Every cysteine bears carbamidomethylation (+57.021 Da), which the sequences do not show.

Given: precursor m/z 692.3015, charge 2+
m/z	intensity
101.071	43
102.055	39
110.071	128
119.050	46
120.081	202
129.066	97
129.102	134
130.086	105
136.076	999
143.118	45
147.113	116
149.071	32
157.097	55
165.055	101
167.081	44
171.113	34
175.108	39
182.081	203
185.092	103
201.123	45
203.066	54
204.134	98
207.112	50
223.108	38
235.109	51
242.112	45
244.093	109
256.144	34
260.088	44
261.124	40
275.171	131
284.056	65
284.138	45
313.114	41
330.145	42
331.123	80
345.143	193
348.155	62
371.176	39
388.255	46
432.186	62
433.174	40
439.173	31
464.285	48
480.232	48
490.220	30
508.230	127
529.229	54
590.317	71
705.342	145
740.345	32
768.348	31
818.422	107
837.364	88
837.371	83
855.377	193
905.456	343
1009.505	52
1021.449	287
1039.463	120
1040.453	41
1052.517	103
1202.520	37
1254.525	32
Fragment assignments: 182.081 = y1, 345.143 = y2, 529.229 = y4, 284.138 = b2, 371.176 = b3, 508.230 = b4, 768.348 = b6, 855.377 = b7, 1039.463 = b9, 1202.520 = b10, 490.220 = b4-18, 837.371 = b7-18, 1021.449 = b9-18, 256.144 = a2, 480.232 = a4, 157.097 = int(SP-28), 167.081 = int(SP-18), 185.092 = int(SP), 261.124 = int(PY), 330.145 = int(PYS-18), 348.155 = int(PYS), 110.071 = Imm-H, 136.076 = Imm-Y
Best hit: PWSHPYSPSYY
Reliability: firm
Mods: none; Calculated monoisotopic mass: 1382.5932 Da; Precursor error: -3.4 ppm; Protein match: Heterogeneous nuclear ribonucleoprotein U isoform X1 (hnrnpua, E7F3J2)

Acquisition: This sample is of Danio rerio origin. Recorded for this sample: material: larval heads. Proteolysis: trypsin. Tandem mass spectra were obtained on Q Exactive. Charge deconvolution was applied to those fragments whose charge was readable.